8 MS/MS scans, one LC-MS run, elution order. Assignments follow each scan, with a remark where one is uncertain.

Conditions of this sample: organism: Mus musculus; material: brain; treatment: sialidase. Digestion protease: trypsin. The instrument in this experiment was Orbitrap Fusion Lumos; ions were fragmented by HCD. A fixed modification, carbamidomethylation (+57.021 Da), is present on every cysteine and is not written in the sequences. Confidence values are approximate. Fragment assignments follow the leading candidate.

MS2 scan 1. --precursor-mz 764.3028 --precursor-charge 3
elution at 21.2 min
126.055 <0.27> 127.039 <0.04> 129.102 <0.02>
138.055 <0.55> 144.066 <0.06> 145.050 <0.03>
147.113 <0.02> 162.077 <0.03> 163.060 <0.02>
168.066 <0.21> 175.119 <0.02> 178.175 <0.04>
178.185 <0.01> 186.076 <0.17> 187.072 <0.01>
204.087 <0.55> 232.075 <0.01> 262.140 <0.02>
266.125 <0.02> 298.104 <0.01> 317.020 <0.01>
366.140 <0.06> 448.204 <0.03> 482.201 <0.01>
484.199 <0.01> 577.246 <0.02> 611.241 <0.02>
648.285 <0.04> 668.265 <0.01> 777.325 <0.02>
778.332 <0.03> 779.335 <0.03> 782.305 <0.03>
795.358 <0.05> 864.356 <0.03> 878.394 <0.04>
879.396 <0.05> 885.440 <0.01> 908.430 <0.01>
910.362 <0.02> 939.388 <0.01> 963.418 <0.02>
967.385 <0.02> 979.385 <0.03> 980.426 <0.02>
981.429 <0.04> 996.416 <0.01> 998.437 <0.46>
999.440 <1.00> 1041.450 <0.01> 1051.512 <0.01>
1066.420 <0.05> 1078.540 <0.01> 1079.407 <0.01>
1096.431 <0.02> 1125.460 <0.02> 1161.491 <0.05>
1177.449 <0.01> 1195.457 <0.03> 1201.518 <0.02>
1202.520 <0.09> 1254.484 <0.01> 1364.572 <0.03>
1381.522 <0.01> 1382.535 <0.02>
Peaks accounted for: 147.113 -> y1 +K | 262.140 -> y2 +D | 448.204 -> y4 +GE | 577.246 -> y5 +E | 648.285 -> y6 +A | 777.325 -> y7 +E | 864.356 -> y8 +S | 979.385 -> y9 +D | 1066.420 -> y10 +S | 1195.457 -> y11 +E | 1381.522 -> y13 +GQ[Deamidated] | 266.125 -> b2 +HQ | 482.201 -> b4 +SE | 611.241 -> b5 +Q[Deamidated] | 668.265 -> b6 +G | 782.305 -> b7 +N | 910.362 -> b8 +Q | 967.385 -> b9 +G | 484.199 -> b9^2+ | 1096.431 -> b10 +Q[Deamidated] | 129.102 -> y1-18 | 1177.449 -> y11-18 | 1079.407 -> b10-17 | 939.388 -> a9 | 1382.535 -> y13 iso1
Best hit: HQSEQ[Deamidated]GNQGQ[Deamidated]ESDSEAEGEDK
Estimated probability: 0.90

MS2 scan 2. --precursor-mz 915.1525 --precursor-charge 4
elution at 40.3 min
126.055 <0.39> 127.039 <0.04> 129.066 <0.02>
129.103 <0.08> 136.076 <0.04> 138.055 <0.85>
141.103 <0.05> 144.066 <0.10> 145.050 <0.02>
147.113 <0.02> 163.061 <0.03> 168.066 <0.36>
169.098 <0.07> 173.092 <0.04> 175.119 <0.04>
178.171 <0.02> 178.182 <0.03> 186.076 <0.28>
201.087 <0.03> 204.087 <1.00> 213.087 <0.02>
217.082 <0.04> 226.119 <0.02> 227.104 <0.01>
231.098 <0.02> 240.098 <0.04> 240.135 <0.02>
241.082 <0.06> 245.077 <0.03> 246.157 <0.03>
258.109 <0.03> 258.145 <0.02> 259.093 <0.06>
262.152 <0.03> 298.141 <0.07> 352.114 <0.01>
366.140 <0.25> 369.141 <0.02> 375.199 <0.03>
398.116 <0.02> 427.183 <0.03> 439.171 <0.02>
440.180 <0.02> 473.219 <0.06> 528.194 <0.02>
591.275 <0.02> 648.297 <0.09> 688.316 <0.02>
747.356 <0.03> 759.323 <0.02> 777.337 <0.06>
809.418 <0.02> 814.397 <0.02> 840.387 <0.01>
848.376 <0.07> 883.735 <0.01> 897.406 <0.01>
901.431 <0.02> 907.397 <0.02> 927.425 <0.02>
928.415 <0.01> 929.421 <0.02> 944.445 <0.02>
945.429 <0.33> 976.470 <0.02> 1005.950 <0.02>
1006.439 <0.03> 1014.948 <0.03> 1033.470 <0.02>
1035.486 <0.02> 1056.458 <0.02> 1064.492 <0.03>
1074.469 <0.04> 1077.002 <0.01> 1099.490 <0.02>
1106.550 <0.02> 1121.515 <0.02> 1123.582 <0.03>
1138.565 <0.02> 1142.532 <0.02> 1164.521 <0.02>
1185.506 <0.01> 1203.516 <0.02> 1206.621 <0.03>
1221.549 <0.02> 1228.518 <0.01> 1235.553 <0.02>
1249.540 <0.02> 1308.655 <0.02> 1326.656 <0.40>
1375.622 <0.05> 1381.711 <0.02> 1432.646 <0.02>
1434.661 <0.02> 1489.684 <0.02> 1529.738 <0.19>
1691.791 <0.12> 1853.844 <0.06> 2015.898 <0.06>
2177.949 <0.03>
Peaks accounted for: 175.119 -> y1 +R | 246.157 -> y2 +A | 375.199 -> y3 +Q[Deamidated] | 591.275 -> y5 +TD | 648.297 -> y6 +G | 777.337 -> y7 +E | 848.376 -> y8 +A | 945.429 -> y9 +P | 473.219 -> y9^2+ | 1074.469 -> y10 +E | 1203.516 -> y11 +Q[Deamidated] | 258.109 -> b2 +EQ | 814.397 -> b7 | 929.421 -> b8 +D | 1014.948 -> b18^2+ | 759.323 -> y7-18 | 927.425 -> y9-18 | 1056.458 -> y10-18 | 1185.506 -> y11-18 | 240.098 -> b2-18 | 241.082 -> b2-17 | 369.141 -> b3-18 | 440.180 -> b4-18 | 1005.950 -> b18-18^2+ | 1006.439 -> b18-17^2+ | 901.431 -> a8
Best hit: EQEAEKVDEEEGEKTEPAPAEEQ[Deamidated]EPAEGTDQ[Deamidated]AR
Estimated probability: 0.45
Could also be: EQEAEKVDEEEGEKTEPAPAEEQEPAEGTDQ[Deamidated]AR at M+1 (confidence 0.35); something unlisted (confidence 0.20)

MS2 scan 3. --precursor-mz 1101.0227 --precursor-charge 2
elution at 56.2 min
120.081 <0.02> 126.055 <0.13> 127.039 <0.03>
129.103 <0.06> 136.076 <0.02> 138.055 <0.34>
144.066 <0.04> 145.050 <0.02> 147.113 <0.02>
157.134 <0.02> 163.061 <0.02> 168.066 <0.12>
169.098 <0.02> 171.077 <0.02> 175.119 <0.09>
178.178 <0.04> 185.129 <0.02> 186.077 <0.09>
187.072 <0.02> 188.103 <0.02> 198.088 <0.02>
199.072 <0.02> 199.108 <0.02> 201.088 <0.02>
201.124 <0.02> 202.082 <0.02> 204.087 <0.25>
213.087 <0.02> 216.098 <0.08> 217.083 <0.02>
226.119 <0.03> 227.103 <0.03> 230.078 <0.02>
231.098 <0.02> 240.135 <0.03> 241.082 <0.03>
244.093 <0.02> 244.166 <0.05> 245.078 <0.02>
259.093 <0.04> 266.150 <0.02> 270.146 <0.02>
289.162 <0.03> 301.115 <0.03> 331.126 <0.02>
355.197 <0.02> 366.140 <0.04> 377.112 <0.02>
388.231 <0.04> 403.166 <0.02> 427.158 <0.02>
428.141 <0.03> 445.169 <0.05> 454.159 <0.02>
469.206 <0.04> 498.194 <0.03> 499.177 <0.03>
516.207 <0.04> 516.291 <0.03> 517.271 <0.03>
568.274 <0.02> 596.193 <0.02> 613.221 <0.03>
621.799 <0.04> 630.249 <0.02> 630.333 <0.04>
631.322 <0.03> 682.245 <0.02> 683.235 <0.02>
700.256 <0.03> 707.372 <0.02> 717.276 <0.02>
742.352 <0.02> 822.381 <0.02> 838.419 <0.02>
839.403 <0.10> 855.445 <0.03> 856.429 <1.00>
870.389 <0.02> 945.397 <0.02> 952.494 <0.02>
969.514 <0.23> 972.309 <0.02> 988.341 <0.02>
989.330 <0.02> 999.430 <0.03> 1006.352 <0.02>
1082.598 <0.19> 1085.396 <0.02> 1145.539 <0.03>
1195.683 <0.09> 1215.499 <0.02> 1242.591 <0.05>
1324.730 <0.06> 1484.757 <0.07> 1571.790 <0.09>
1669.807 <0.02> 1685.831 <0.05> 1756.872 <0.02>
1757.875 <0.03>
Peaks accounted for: 175.119 -> y1 +R | 289.162 -> y2 +N | 388.231 -> y3 +V | 516.291 -> y4 +Q | 630.333 -> y5 +N | 856.429 -> y7 +PQ[Deamidated] | 969.514 -> y8 +I | 1082.598 -> y9 +I | 1195.683 -> y10 +I | 1324.730 -> y11 +Q[Deamidated] | 1484.757 -> y12 +C | 1571.790 -> y13 +S | 1685.831 -> y14 +N | 1756.872 -> y15 +A | 216.098 -> b2 +NT | 445.169 -> b4 +ND | 516.207 -> b5 +A | 630.249 -> b6 +N | 717.276 -> b7 +S | 1006.352 -> b9 +CQ[Deamidated] | 742.352 -> y6-17 | 839.403 -> y7-17 | 952.494 -> y8-17 | 198.088 -> b2-18 | 199.072 -> b2-17 | 427.158 -> b4-18 | 428.141 -> b4-17 | 498.194 -> b5-18 | 499.177 -> b5-17 | 613.221 -> b6-17 | 700.256 -> b7-17 | 988.341 -> b9-18 | 989.330 -> b9-17 | 1215.499 -> b11-17 | 188.103 -> a2 | 187.072 -> int(DA) | 199.108 -> int(PQ[Deamidated]-28) | 202.082 -> int(NS) | 227.103 -> int(PQ[Deamidated]) | 230.078 -> int(ND) | 244.093 -> int(Q[Deamidated]N) | 301.115 -> int(NDA) | 331.126 -> int(TND) | 377.112 -> int(SCQ[Deamidated]) | 403.166 -> int(CQ[Deamidated]I) | 469.206 -> int(PQ[Deamidated]NQ) | 568.274 -> int(PQ[Deamidated]NQV) | 1757.875 -> y15 iso1
Best hit: NTNDANSCQ[Deamidated]IIIPQ[Deamidated]NQVNR
Estimated probability: 0.70
Could also be: NTNDANSCQ[Deamidated]IIIPQN[Deamidated]QVNR (confidence 0.15); NTNDANSCQ[Deamidated]IIIPQNQ[Deamidated]VNR (confidence 0.10)

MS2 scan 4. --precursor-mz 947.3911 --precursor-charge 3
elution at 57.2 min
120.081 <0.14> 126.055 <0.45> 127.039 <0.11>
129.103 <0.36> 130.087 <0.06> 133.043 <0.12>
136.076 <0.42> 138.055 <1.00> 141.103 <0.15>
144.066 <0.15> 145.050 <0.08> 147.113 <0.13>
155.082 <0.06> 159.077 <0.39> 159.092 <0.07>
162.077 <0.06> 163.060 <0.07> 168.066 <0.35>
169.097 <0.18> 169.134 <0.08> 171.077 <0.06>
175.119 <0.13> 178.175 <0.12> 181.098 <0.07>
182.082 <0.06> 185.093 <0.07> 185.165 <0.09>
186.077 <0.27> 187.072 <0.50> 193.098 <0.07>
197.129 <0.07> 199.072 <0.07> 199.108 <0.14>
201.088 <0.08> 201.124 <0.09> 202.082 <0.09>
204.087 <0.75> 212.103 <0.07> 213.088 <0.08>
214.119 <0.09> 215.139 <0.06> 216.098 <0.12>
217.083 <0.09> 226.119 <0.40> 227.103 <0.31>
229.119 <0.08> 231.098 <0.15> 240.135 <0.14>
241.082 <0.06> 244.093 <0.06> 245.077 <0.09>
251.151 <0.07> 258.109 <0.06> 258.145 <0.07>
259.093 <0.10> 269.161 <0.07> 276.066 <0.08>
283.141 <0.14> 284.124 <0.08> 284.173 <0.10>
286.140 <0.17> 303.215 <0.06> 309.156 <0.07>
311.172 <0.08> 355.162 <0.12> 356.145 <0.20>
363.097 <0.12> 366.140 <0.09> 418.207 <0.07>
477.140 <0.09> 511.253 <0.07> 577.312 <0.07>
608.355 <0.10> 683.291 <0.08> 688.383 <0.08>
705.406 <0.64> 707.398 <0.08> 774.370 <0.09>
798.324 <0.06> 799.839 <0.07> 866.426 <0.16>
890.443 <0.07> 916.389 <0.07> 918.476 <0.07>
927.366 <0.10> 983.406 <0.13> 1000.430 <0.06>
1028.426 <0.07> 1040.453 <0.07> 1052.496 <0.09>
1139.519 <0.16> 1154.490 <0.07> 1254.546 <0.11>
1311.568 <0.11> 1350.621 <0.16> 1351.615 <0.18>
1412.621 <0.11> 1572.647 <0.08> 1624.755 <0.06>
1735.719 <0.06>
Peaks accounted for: 147.113 -> y1 +K | 284.173 -> y2 +H | 866.426 -> y7 | 1052.496 -> y9 +GQ[Deamidated] | 1139.519 -> y10 +S | 1254.546 -> y11 +D | 1311.568 -> y12 +G | 1412.621 -> y13 +T | 1572.647 -> y14 +C | 1735.719 -> y15 +Y | 983.406 -> y17^2+ +TE | 187.072 -> b2 +DA | 286.140 -> b3 +V | 129.103 -> y1-18 | 130.087 -> y1-17 | 159.077 -> a2 | 258.145 -> a3 | 363.097 -> int(SCD) | 477.140 -> int(NSCD) | 133.043 -> immonium C(cam) | 136.076 -> immonium Y
Best hit: DAVNSCDITEYCTGDSGQ[Deamidated]CPPN[Deamidated]LHK
Estimated probability: 0.95

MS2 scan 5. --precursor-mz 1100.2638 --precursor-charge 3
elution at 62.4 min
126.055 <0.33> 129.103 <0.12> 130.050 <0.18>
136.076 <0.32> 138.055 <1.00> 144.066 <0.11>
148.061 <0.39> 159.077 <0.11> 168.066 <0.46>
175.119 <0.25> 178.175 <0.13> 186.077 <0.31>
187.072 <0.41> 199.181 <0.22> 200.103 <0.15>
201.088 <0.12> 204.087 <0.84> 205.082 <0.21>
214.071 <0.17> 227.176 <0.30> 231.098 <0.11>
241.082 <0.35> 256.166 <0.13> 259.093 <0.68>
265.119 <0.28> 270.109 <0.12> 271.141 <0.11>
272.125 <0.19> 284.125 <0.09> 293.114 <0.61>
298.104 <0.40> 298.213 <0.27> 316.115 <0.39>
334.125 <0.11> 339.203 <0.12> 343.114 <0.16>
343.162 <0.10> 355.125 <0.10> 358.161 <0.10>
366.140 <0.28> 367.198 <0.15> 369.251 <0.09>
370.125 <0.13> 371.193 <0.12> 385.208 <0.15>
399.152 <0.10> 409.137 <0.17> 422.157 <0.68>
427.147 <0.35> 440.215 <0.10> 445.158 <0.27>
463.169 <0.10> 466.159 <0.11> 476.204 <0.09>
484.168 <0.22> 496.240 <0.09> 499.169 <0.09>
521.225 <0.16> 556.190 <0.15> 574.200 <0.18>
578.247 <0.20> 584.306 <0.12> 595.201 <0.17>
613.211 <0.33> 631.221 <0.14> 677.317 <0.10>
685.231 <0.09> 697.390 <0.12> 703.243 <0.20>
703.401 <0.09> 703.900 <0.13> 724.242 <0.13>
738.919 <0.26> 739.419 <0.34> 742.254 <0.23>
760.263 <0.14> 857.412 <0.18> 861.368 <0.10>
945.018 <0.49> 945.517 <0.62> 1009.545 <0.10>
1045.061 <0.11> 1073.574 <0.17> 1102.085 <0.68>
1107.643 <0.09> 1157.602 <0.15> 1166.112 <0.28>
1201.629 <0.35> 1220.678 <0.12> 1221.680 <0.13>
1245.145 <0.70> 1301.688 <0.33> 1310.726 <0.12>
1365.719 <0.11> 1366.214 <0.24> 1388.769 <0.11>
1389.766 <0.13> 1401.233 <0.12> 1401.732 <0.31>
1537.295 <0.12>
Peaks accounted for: 175.119 -> y1 +R | 703.401 -> y13^2+ | 738.919 -> y14^2+ +A | 945.018 -> y18^2+ | 1009.545 -> y19^2+ +Q[Deamidated] | 1045.061 -> y20^2+ +A | 1073.574 -> y21^2+ +G | 1102.085 -> y22^2+ +G | 1166.112 -> y23^2+ +Q | 1201.629 -> y24^2+ +A | 1245.145 -> y25^2+ +S | 1301.688 -> y26^2+ +L | 1365.719 -> y27^2+ +Q | 1401.233 -> y28^2+ +A | 227.176 -> b2 +IL | 298.213 -> b3 +A | 369.251 -> b4 +A | 1220.678 -> y11-17 | 1388.769 -> y13-17 | 1157.602 -> y23-17^2+ | 199.181 -> a2 | 256.166 -> int(LAA) | 271.141 -> int(AAQ) | 371.193 -> int(PTAT) | 703.900 -> y13^2+ iso1 | 739.419 -> y14^2+ iso1 | 945.517 -> y18^2+ iso1 | 1221.680 -> y11-17 iso1 | 1366.214 -> y27^2+ iso1 | 1389.766 -> y13-17 iso1 | 1401.732 -> y28^2+ iso1
Best hit: ILAAQAQLSAQGGAQ[Deamidated]PSVEAPAPPRPTATQLTR at M+1
Estimated probability: 0.70
Could also be: ILAAQAQ[Deamidated]LSAQGGAQ[Deamidated]PSVEAPAPPRPTATQLTR (confidence 0.10); ILAAQ[Deamidated]AQLSAQGGAQ[Deamidated]PSVEAPAPPRPTATQLTR (confidence 0.10)

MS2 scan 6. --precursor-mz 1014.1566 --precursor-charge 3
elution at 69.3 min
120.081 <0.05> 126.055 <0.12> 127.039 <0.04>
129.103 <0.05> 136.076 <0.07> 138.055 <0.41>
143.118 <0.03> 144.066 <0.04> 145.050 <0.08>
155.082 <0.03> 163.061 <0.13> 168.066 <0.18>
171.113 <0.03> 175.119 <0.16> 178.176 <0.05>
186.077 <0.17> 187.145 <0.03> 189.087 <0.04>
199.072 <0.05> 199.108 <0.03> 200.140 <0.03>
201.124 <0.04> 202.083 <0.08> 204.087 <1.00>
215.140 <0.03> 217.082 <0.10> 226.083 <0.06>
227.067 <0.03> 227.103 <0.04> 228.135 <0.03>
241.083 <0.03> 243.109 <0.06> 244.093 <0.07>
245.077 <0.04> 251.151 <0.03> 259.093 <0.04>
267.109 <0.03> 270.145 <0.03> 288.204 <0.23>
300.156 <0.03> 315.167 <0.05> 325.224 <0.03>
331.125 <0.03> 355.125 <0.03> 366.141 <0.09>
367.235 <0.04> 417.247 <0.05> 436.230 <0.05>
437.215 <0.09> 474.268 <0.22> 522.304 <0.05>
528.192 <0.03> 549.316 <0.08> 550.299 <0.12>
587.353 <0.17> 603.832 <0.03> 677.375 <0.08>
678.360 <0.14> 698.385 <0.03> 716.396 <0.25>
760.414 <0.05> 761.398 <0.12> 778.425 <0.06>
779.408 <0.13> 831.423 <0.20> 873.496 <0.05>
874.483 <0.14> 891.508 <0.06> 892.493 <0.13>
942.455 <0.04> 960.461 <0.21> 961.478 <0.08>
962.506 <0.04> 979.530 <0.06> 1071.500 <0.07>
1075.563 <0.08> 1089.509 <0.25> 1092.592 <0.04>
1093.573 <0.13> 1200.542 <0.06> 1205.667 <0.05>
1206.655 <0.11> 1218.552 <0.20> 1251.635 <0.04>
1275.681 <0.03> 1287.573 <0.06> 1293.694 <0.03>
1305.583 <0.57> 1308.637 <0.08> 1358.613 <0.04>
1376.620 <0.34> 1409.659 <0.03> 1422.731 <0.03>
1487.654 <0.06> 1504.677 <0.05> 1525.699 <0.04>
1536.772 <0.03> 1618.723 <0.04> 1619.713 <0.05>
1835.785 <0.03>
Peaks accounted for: 175.119 -> y1 +R | 288.204 -> y2 +L | 417.247 -> y3 +E | 474.268 -> y4 +G | 587.353 -> y5 +L | 716.396 -> y6 +E | 831.423 -> y7 +D | 960.461 -> y8 +E | 1089.509 -> y9 +E | 1218.552 -> y10 +E | 1305.583 -> y11 +S | 1376.620 -> y12 +A | 1504.677 -> y13 +Q | 1618.723 -> y14 +N | 171.113 -> b2 +AV | 300.156 -> b3 +Q[Deamidated] | 437.215 -> b4 +H | 550.299 -> b5 +L | 678.360 -> b6 +Q | 779.408 -> b7 +T | 892.493 -> b8 +I | 979.530 -> b9 +S | 1093.573 -> b10 +N | 1206.655 -> b11 +L | 603.832 -> b11^2+ | 1293.694 -> b12 +S | 1422.731 -> b13 +E | 1536.772 -> b14 +N | 698.385 -> y6-18 | 942.455 -> y8-18 | 1071.500 -> y9-18 | 1200.542 -> y10-18 | 1287.573 -> y11-18 | 1358.613 -> y12-18 | 1487.654 -> y13-17 | 761.398 -> b7-18 | 874.483 -> b8-18 | 1075.563 -> b10-18 | 1275.681 -> b12-18 | 143.118 -> a2 | 522.304 -> a5 | 187.145 -> int(TI-28) | 189.087 -> int(SE-28) | 199.072 -> int(SE-18) | 200.140 -> int(NL-28) | 201.124 -> int(IS) | 202.083 -> int(SN) | 215.140 -> int(TI) | 217.082 -> int(SE) | 226.083 -> int(EN-18) | 227.067 -> int(ED-18) | 228.135 -> int(NL) | 241.083 -> int(EE-18) | 243.109 -> int(NQ) | 244.093 -> int(EN) | 245.077 -> int(ED) | 251.151 -> int(HL) | 259.093 -> int(EE) | 267.109 -> int(Q[Deamidated]H) | 315.167 -> int(ISN) | 331.125 -> int(SEN) | 1619.713 -> y14 iso1
Best hit: AVQ[Deamidated]HLQTISNLSENQASEEEDELGELR
Estimated probability: 0.75
Could also be: AVQHLQ[Deamidated]TISNLSENQASEEEDELGELR (confidence 0.10); AVQHLQTISN[Deamidated]LSENQASEEEDELGELR (confidence 0.10)

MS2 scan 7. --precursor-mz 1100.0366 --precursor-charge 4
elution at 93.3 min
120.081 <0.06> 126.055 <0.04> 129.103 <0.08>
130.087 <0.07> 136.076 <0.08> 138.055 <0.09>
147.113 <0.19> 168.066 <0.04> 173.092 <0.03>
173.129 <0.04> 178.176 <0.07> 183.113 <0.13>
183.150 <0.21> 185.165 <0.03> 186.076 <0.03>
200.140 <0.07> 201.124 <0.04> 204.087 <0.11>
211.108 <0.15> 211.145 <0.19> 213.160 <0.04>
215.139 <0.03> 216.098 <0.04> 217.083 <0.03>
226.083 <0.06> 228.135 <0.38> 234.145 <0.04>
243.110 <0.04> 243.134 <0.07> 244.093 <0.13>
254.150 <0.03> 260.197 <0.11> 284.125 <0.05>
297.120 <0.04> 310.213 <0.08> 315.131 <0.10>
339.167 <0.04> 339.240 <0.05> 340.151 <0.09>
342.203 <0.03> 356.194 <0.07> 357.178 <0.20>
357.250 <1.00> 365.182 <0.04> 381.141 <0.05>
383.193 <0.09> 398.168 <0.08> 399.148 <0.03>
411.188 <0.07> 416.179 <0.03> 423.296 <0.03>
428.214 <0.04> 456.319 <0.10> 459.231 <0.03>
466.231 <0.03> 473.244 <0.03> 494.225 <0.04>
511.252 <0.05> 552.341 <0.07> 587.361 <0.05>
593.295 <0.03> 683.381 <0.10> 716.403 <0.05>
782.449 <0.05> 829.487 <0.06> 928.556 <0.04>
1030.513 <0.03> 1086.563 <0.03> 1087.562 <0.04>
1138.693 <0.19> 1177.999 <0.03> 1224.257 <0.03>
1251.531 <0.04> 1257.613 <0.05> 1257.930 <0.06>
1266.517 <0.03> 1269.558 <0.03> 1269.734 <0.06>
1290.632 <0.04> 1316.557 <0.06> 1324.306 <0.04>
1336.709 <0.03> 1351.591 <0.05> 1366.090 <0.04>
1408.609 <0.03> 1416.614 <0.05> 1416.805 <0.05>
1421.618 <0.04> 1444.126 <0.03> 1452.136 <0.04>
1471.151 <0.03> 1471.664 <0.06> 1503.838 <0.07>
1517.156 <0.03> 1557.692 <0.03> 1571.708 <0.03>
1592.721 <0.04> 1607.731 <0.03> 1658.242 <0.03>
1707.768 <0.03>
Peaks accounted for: 147.113 -> y1 +K | 260.197 -> y2 +L | 357.250 -> y3 +P | 456.319 -> y4 +V | 587.361 -> y5 +M | 716.403 -> y6 +E | 829.487 -> y7 +L | 928.556 -> y8 +V | 1138.693 -> y10 +PI | 1269.734 -> y11 +M | 1416.805 -> y12 +F | 1503.838 -> y13 +S | 1030.513 -> y18^2+ | 228.135 -> b2 +LN | 357.178 -> b3 +Q[Deamidated] | 428.214 -> b4 +A | 1086.563 -> b10 | 129.103 -> y1-18 | 130.087 -> y1-17 | 339.240 -> y3-18 | 211.108 -> b2-17 | 339.167 -> b3-18 | 340.151 -> b3-17 | 411.188 -> b4-17 | 511.252 -> b5-18 | 200.140 -> a2 | 173.092 -> int(AT) | 173.129 -> int(TV-28) | 183.113 -> int(TV-18) | 183.150 -> int(PI-28) | 185.165 -> int(IV-28) | 201.124 -> int(TV) | 211.145 -> int(PI) | 213.160 -> int(IV) | 215.139 -> int(EI-28) | 216.098 -> int(NQ[Deamidated]-28) | 217.083 -> int(SE) | 243.134 -> int(EI) | 244.093 -> int(NQ[Deamidated]) | 310.213 -> int(PIV) | 315.131 -> int(NQ[Deamidated]A) | 342.203 -> int(VLE) | 416.179 -> int(NQ[Deamidated]AT) | 423.296 -> int(PIVL) | 459.231 -> int(TSNR) | 473.244 -> int(VLEM) | 552.341 -> int(PIVLE) | 683.381 -> int(PIVLEM) | 120.081 -> immonium F | 136.076 -> immonium Y | 1087.562 -> b10 iso1
Best hit: LNQ[Deamidated]ATVTSNRPGLFYGQCSEICGSN[Deamidated]HSFMPIVLEMVPLK
Estimated probability: 0.50
Could also be: LNQ[Deamidated]ATVTSNRPGLFYGQ[Deamidated]CSEICGSNHSFMPIVLEMVPLK (confidence 0.20); LNQ[Deamidated]ATVTSN[Deamidated]RPGLFYGQCSEICGSNHSFMPIVLEMVPLK (confidence 0.15); something unlisted (confidence 0.15)

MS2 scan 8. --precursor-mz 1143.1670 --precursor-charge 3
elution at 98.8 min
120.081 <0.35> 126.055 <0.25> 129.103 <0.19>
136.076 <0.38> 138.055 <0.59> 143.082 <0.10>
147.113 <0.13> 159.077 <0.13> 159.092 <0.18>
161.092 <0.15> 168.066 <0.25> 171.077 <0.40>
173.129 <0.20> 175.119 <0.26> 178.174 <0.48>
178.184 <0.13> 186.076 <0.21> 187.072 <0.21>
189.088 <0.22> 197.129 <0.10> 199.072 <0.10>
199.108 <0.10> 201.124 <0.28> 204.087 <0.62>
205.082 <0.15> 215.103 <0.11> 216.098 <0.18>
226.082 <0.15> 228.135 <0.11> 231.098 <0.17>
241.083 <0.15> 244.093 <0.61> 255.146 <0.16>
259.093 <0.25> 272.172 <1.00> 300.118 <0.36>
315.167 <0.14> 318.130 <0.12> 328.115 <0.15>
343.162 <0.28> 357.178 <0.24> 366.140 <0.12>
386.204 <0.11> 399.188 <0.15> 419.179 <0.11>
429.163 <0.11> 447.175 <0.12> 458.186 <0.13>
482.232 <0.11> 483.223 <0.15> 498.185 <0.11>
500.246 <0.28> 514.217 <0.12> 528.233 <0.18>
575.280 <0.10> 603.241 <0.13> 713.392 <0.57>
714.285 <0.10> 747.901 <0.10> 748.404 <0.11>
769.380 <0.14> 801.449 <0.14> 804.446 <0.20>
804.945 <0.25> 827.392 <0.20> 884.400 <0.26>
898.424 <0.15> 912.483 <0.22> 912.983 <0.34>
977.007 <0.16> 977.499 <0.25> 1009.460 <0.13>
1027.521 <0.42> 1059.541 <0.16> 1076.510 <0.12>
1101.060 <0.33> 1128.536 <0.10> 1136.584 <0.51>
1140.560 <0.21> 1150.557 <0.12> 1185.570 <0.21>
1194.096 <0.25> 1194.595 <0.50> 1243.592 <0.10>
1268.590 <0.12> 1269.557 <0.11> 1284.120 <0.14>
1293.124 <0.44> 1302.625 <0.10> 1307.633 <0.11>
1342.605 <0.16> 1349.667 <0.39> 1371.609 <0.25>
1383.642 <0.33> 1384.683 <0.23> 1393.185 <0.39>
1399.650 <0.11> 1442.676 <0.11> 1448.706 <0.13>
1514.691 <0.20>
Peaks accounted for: 175.119 -> y1 +R | 272.172 -> y2 +P | 575.280 -> y5 +SSE | 801.449 -> y7 +LL | 1059.541 -> y9 +EE | 713.392 -> y12^2+ +PIR | 1076.510 -> y18^2+ | 1185.570 -> y20^2+ +AF | 189.088 -> b2 +ST | 318.130 -> b3 +E | 447.175 -> b4 +E | 255.146 -> y2-17 | 912.483 -> y8-18 | 747.901 -> y13-98^2+ | 804.446 -> y14-98^2+ | 977.007 -> y17-98^2+ | 1027.521 -> y18-98^2+ | 1101.060 -> y19-98^2+ | 1136.584 -> y20-98^2+ | 1194.096 -> y21-98^2+ | 1342.605 -> y23-17^2+ | 171.077 -> b2-18 | 300.118 -> b3-18 | 429.163 -> b4-18 | 161.092 -> a2 | 419.179 -> a4 | 120.081 -> immonium F | 748.404 -> y13-98^2+ iso1 | 804.945 -> y14-98^2+ iso1 | 1194.595 -> y21-98^2+ iso1
Best hit: STEES[Phospho]LSEDAFTESELS[Phospho]PIREELLSSEPR
Estimated probability: 0.55
Could also be: STEESLS[Phospho]EDAFTESELS[Phospho]PIREELLSSEPR (confidence 0.45)